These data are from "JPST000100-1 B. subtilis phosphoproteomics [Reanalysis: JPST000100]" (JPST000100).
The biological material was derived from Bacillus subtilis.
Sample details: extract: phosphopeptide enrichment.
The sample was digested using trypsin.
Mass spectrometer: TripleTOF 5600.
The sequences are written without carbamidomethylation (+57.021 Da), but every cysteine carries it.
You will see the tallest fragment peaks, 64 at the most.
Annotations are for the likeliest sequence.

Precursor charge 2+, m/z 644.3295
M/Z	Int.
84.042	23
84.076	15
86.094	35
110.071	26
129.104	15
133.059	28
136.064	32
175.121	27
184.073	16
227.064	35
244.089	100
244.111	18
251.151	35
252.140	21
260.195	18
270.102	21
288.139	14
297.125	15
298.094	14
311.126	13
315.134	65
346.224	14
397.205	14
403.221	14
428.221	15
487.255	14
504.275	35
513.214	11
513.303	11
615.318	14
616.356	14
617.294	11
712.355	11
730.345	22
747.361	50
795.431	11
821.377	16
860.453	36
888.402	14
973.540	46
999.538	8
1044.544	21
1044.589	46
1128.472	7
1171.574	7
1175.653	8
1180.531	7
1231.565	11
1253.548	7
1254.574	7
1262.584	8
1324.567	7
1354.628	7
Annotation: y(1) +R = 175.121, y(4) +TLD = 504.275, y(6) +NE = 747.361, y(7) +L = 860.453, y(8) +L = 973.540, y(9) +A = 1044.589, b(2) +DQ = 244.089, b(3) +A = 315.134, b(4) +L = 428.221, y(4)-NH3 = 487.255, y(5)-H2O = 615.318, y(6)-NH3 = 730.345, b(2)-NH3 = 227.064, b(3)-H2O = 297.125, immonium L/I = 86.094
Suggested sequence: DQALLNETLDR 99%
Intensity explained: 50% | Backbone bonds with an ion: 6 of 10 | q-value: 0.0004 | Protein: Chemotaxis protein methyltransferase (cheR, P31105) | Position in protein: 53-63 | Observed mass: 1286.644 Da | Stretches of unproven order: D1-Q2, N6-E7, T8-D10